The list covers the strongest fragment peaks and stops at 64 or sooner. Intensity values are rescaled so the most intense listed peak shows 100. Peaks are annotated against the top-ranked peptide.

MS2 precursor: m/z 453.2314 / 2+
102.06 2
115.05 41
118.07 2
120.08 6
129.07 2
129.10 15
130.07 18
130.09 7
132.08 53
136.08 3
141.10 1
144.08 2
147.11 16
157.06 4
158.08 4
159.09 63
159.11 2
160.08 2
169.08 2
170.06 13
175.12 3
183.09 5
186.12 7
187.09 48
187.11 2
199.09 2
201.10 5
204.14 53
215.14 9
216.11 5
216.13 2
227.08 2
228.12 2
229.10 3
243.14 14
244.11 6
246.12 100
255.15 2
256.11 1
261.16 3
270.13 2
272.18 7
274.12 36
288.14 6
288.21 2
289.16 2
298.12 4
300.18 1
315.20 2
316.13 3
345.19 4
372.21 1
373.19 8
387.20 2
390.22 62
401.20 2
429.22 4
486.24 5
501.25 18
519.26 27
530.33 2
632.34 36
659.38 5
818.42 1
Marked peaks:
* 147.11 = y1 +K
* 204.14 = y2 +G
* 390.22 = y3 +W
* 519.26 = y4 +E
* 632.34 = y5 +I
* 818.42 = y6 +W
* 274.12 = b2 +SW
* 387.20 = b3 +I
* 129.10 = y1-H2O
* 130.09 = y1-NH3
* 186.12 = y2-H2O
* 187.11 = y2-NH3
* 373.19 = y3-NH3
* 501.25 = y4-H2O
* 401.20 = y6-NH3²⁺
* 256.11 = b2-H2O
* 246.12 = a2
* 215.14 = int. IE-CO
* 216.11 = int. WG-CO
* 243.14 = int. IE
* 244.11 = int. WG
* 288.14 = int. EW-CO
* 298.12 = int. EW-H2O
* 316.13 = int. EW
* 429.22 = int. WIE
* 486.24 = int. IEWG
* 102.06 = immonium E
* 159.09 = immonium W
Call: SWIEWGK [near certain, 99%]
PTMs: none; Molecular formula: C44H60N10O11; Calculated monoisotopic mass: 904.4443 Da; Mass error: +4.4 ppm; Explained intensity: 66%; Backbone bonds with an ion: 6 of 6; Observed mass: 904.448 Da

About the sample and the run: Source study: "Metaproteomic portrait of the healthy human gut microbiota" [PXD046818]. Conditions of this sample: organism: human gut metagenome; material: feces; clinical group: healthy. enzyme=trypsin. Instrument: orbitrap; fragmentation: HCD.